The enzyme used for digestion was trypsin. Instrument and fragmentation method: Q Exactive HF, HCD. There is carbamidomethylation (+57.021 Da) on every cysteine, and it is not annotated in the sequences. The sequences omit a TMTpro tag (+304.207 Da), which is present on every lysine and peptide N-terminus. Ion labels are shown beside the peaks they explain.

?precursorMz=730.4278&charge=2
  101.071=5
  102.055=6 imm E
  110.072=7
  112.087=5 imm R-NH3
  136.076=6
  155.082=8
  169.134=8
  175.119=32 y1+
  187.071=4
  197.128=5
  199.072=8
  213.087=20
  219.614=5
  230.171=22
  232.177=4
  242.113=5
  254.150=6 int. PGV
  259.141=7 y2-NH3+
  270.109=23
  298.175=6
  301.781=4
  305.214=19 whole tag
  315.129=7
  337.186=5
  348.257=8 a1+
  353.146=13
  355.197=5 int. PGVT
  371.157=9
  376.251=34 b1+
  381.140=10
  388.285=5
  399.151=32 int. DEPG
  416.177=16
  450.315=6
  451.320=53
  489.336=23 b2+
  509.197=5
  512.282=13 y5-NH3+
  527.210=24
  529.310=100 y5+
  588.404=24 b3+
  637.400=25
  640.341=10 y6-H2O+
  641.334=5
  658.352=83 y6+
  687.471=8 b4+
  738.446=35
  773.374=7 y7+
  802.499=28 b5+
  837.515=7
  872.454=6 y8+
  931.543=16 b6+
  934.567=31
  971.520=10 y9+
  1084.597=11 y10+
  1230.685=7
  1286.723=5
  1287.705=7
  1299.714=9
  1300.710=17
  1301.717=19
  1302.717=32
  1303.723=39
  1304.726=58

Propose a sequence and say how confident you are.
AIVVDEPGVTR (99%)

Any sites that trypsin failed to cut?
No, none.